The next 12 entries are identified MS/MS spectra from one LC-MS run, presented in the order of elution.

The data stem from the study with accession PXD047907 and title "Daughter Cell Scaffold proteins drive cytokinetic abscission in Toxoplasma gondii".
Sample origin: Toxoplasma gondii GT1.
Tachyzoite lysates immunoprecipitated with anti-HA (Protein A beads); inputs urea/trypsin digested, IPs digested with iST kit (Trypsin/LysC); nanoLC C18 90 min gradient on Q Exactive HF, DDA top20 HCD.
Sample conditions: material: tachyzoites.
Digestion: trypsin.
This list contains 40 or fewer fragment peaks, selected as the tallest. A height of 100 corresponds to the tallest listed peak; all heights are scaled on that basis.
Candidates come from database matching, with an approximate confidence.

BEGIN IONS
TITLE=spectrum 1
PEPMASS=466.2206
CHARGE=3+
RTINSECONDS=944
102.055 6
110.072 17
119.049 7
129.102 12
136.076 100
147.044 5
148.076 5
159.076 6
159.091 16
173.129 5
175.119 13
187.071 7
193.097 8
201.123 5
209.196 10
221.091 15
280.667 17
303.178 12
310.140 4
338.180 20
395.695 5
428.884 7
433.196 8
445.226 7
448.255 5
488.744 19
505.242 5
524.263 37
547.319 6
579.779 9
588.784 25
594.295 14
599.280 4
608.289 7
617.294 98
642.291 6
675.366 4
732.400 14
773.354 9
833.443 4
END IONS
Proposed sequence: YGEASVDDTQRR, probability 0.99
Formula: C56H89N19O23 | Measured neutral mass: 1395.640 Da | Order not shown by the fragments: T9-R11
Ion assignments: y1 (175.119); y4^2 (280.667); y5^2 (338.180); y6^2 (395.695); y7^2 (445.226); y8^2 (488.744); y9^2 (524.263); y10^2 (588.784); y11^2 (617.294); b2 (221.091); y6-17 (773.354); y10-18^2 (579.779); y11-18^2 (608.289); a2 (193.097); internal AS (159.076); internal GE (187.071); immonium E (102.055); immonium Y (136.076)
Further peaks fit a co-eluting peptide: VTGQVSVSR [z=2] - b2 (201.123); y4 (448.255); y5 (547.319); y7 (732.400); y8 (833.443)

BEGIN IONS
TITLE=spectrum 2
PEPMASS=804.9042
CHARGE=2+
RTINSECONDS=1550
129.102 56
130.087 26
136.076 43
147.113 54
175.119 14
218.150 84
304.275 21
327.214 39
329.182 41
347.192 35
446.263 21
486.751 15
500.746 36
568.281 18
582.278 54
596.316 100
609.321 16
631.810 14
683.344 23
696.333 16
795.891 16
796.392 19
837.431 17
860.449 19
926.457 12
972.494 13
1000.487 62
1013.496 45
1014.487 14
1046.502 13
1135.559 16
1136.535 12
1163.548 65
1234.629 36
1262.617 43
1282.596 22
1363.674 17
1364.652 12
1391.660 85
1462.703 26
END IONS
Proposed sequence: LGRPGDSPGYYVEAK, probability 0.99
Formula: C72H109N19O23 | Measured neutral mass: 1607.794 Da | Order not shown by the fragments: L1-R3, P4-D6, P8-Y10
Ion assignments: y1 (147.113); y2 (218.150); y3 (347.192); y4 (446.263); y5 (609.321); y8 (926.457); y9 (1013.496); y12 (1282.596); b3 (327.214); b6 (596.316); b7 (683.344); b10 (1000.487); b10^2 (500.746); b11 (1163.548); b11^2 (582.278); b12 (1262.617); b12^2 (631.810); b13 (1391.660); b13^2 (696.333); b14 (1462.703); y1-18 (129.102); y1-17 (130.087); y3-18 (329.182); a10 (972.494); a11 (1135.559); a12 (1234.629); p-17^2 (796.392); immonium Y (136.076)

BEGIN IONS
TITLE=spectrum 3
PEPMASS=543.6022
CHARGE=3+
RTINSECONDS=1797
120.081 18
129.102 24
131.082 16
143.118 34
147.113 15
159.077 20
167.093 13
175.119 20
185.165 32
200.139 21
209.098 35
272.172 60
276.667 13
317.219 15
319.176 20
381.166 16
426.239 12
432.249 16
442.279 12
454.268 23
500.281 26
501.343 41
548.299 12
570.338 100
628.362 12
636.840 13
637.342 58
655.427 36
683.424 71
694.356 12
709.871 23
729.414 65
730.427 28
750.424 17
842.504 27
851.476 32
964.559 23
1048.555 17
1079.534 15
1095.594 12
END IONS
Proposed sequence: TGNTC[+57.0215]MLTIHVEPR, probability 0.99
Formula: C67H113N21O22S2 | Measured neutral mass: 1627.785 Da | Order not shown by the fragments: T1-G2, N3-C5, V11-E12
Ion assignments: y1 (175.119); y2 (272.172); y4 (500.281); y5 (637.342); y5^2 (319.176); y6 (750.424); y7 (851.476); y7^2 (426.239); y8 (964.559); y9 (1095.594); y9^2 (548.299); b2 (159.077); a2 (131.082)

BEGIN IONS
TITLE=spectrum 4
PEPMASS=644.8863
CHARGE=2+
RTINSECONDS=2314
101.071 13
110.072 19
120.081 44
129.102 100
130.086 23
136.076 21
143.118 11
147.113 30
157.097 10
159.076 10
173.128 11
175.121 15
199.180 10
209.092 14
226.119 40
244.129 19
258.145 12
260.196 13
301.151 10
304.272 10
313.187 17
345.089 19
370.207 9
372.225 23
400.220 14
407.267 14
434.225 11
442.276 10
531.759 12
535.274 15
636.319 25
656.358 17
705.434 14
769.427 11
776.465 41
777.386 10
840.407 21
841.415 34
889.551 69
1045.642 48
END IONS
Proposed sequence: DKGVIAANLFLK, probability 0.99
Formula: C60H101N15O16 | Measured neutral mass: 1287.758 Da | Order not shown by the fragments: D1-K2, A7-N8
Ion assignments: y1 (147.113); y2 (260.196); y3 (407.267); y6 (705.434); y7 (776.465); y8 (889.551); y10 (1045.642); b2 (244.129); b3 (301.151); b4 (400.220); b8 (769.427); y1-18 (129.102); y1-17 (130.086); b2-18 (226.119); a4 (372.225); internal GV (157.097); internal IAAN (370.207); immonium F (120.081)

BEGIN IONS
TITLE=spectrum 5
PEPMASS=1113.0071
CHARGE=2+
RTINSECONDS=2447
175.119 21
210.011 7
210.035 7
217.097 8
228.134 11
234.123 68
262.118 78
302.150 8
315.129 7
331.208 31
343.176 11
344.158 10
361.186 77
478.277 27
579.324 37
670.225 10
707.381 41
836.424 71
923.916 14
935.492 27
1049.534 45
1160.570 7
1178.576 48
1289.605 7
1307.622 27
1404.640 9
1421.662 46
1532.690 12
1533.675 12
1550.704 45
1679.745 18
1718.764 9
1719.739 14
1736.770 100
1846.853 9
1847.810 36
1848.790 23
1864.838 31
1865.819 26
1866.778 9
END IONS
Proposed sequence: NFVQGEENEENVEQTFGVR, probability 0.99
Formula: C94H141N27O36 | Measured neutral mass: 2224.000 Da | Order not shown by the fragments: N1-F2, G17-V18
Ion assignments: y1 (175.119); y3 (331.208); y4 (478.277); y5 (579.324); y6 (707.381); y7 (836.424); y8 (935.492); y9 (1049.534); y10 (1178.576); y11 (1307.622); y12 (1421.662); y13 (1550.704); y14 (1679.745); y15 (1736.770); y16 (1864.838); b2 (262.118); b3 (361.186); y10-18 (1160.570); y11-18 (1289.605); y12-17 (1404.640); y13-18 (1532.690); y13-17 (1533.675); y15-18 (1718.764); y15-17 (1719.739); y16-17 (1847.810); y16-18^2 (923.916); b3-18 (343.176); b3-17 (344.158); a2 (234.123); internal VQ (228.134); internal QGE (315.129)

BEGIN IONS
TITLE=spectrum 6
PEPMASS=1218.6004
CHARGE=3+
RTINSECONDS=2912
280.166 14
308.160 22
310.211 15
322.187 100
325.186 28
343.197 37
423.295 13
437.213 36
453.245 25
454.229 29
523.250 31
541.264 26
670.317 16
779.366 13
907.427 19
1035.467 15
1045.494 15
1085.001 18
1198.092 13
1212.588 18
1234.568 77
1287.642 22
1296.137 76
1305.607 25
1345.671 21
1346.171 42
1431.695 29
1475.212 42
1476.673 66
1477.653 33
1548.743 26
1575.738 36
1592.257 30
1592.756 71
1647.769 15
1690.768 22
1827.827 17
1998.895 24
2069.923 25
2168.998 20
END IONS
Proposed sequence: QTLQSFSGDVPVLIVAGNHDVGNAPTEQNLDDFR, probability 0.99
Formula: C158H245N45O55 | Measured neutral mass: 3652.779 Da | Order not shown by the fragments: Q1-L3, G8-D9, P11-V12, G17-N18, G22-N23, P25-E27, N29-D31, F33-R34
Ion assignments: y2 (322.187); y3 (437.213); y6 (779.366); y7 (907.427); y10 (1234.568); y11 (1305.607); y13 (1476.673); y14 (1575.738); y15 (1690.768); y16 (1827.827); y18 (1998.895); y19 (2069.923); y19^2 (1035.467); y20 (2168.998); y20^2 (1085.001); y22^2 (1198.092); y24^2 (1296.137); y25^2 (1345.671); y27^2 (1431.695); y28^2 (1475.212); y29^2 (1548.743); y30^2 (1592.257); b3 (343.197); y24-17^2 (1287.642); y31-17^2 (1647.769); b3-18 (325.186); b4-18 (453.245); b4-17 (454.229); b5-17 (541.264); b10-18 (1045.494); p-18^3 (1212.588); internal PVL (310.211); internal PVLI (423.295); y25^2 M+1 (1346.171); y30^2 M+1 (1592.756)

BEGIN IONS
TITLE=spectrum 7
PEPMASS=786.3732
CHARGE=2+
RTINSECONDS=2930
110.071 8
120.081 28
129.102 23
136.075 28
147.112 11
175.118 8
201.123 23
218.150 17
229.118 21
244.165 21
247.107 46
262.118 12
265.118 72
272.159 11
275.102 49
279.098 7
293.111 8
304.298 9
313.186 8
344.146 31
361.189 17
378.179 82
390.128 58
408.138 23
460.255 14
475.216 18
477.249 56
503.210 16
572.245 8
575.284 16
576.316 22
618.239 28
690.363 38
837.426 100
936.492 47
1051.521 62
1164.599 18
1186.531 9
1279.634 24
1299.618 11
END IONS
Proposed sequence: EYDLDVFNVVC[+57.0215]AK, probability 0.99
Formula: C70H106N16O23S | Measured neutral mass: 1570.732 Da | Order not shown by the fragments: E1-Y2
Ion assignments: y1 (147.112); y2 (218.150); y3 (378.179); y4 (477.249); y5 (576.316); y6 (690.363); y7 (837.426); y8 (936.492); y9 (1051.521); y10 (1164.599); y11 (1279.634); b2 (293.111); b3 (408.138); y1-18 (129.102); y2-17 (201.123); b2-18 (275.102); b3-18 (390.128); b4-18 (503.210); b5-18 (618.239); a2 (265.118); internal DL (229.118); internal FN (262.118); internal YD (279.098); internal NVV (313.186); internal DLD (344.146); internal VFNV (460.255); immonium F (120.081); immonium Y (136.075)

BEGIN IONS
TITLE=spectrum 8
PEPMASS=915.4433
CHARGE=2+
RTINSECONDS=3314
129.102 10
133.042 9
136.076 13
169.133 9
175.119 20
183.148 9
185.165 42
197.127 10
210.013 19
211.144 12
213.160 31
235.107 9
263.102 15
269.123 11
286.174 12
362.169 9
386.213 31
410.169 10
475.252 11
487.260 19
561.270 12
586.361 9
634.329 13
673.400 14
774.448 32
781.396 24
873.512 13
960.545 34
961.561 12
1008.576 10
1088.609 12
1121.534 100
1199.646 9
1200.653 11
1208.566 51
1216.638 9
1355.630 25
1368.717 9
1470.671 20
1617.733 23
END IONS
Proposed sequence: LVFDFSPNEFFTPNR, probability 0.99
Formula: C87H120N20O24 | Measured neutral mass: 1828.872 Da | Order not shown by the fragments: L1-V2, P7-E9, P13-N14
Ion assignments: y1 (175.119); y3 (386.213); y4 (487.260); y5 (634.329); y6 (781.396); y9 (1121.534); y9^2 (561.270); y10 (1208.566); y11 (1355.630); y12 (1470.671); y13 (1617.733); b2 (213.160); b4 (475.252); a2 (185.165); internal FS (235.107); internal FD (263.102); internal VFD (362.169); internal FDF (410.169)

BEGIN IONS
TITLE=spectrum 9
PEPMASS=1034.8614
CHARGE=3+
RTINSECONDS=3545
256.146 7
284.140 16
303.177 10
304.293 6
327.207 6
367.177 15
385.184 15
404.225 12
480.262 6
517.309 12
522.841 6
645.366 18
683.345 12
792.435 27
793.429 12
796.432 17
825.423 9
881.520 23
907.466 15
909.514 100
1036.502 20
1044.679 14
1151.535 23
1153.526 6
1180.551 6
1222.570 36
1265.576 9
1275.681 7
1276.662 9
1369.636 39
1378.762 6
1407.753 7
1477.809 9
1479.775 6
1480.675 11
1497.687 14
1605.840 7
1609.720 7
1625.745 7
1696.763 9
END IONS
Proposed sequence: GLRPSGDLIPWTLAQQFADEDFGALTGAR, probability 0.99
Formula: C139H212N38O43 | Measured neutral mass: 3101.562 Da | Order not shown by the fragments: G1-D7, P10-A14, G23-A24, G27-R29
Ion assignments: y3 (303.177); y4 (404.225); y5 (517.309); y7 (645.366); y8 (792.435); y9 (907.466); y10 (1036.502); y11 (1151.535); y12 (1222.570); y13 (1369.636); y14 (1497.687); y15 (1625.745); b7 (683.345); b8 (796.432); b9 (909.514); b14 (1477.809); y14-17 (1480.675); b12-18 (1275.681); b12-17 (1276.662); a9 (881.520); internal PW-28 (256.146); internal PW (284.140); internal PWT-18 (367.177); internal PWT (385.184)

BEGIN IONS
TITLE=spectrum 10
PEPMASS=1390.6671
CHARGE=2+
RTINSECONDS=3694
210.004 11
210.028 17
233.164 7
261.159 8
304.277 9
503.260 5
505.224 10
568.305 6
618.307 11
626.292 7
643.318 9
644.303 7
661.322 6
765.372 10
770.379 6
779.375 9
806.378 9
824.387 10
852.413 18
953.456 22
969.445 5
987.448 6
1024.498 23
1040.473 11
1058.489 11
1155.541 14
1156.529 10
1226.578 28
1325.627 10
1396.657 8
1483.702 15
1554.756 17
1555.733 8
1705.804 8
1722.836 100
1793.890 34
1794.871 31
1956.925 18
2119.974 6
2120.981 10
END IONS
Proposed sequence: FLGQGSAYYAPAASAVAMATSFLNDEK, probability 0.99
Formula: C125H186N30O40S | Measured neutral mass: 2779.320 Da | Order not shown by the fragments: F1-L2, G3-G5, S6-A7, A17-M18, N24-K27
Ion assignments: y4 (505.224); y5 (618.307); y6 (765.372); y7 (852.413); y8 (953.456); y9 (1024.498); y12 (1325.627); y13 (1396.657); y14 (1483.702); y17 (1722.836); y18 (1793.890); y19 (1956.925); y20 (2119.974); b2 (261.159); b5 (503.260); b7 (661.322); b8 (824.387); b9 (987.448); b10 (1058.489); b11 (1155.541); b12 (1226.578); b16 (1554.756); y17-17 (1705.804); b7-18 (643.318); b7-17 (644.303); b8-18 (806.378); b9-18 (969.445); b10-18 (1040.473); a2 (233.164); y20 M+1 (2120.981)

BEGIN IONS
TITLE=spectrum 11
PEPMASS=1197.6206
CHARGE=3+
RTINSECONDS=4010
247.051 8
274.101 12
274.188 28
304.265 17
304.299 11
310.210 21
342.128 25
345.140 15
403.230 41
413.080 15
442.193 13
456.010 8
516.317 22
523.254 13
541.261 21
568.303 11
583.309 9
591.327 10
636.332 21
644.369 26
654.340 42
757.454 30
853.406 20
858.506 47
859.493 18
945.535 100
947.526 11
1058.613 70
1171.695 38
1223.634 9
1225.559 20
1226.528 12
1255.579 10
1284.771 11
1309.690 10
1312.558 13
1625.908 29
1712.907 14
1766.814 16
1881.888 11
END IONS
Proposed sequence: SADAPVLPGQGLGDLDSVADSPEDLLLSTLQIEVR, probability 0.90
Formula: C155H256N40O57 | Measured neutral mass: 3589.840 Da | Order not shown by the fragments: S1-D3, P8-S21, P22-D24, V34-R35
Ion assignments: y2 (274.188); y3 (403.230); y4 (516.317); y5 (644.369); y6 (757.454); y7 (858.506); y8 (945.535); y9 (1058.613); y10 (1171.695); y11 (1284.771); y14 (1625.908); b3 (274.101); b4 (345.140); b5 (442.193); b6 (541.261); b7 (654.340); b6-18 (523.254); b7-18 (636.332); internal PVL (310.210); internal PED (342.128)

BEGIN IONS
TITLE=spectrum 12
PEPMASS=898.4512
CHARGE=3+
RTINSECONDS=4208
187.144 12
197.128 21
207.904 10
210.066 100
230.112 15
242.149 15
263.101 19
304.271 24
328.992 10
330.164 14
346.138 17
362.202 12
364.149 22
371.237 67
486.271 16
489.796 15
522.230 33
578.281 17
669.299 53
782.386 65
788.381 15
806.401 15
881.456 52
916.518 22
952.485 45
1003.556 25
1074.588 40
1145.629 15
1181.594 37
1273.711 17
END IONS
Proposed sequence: FDTLTDLYDTLTITQAVIFC[+57.0215]NTK, probability 0.99
Formula: C121H189N27O40S | Measured neutral mass: 2692.332 Da | Order not shown by the fragments: F1-D2, L4-T5, D6-L7, Y8-I13, T14-Q15, N21-K23
Ion assignments: y3 (362.202); y4 (522.230); y5 (669.299); y6 (782.386); y7 (881.456); y8 (952.485); y10 (1181.594); b2 (263.101); b3 (364.149); b5 (578.281); b7 (806.401); b3-18 (346.138); b7-18 (788.381); internal TQ (230.112); internal DTL (330.164)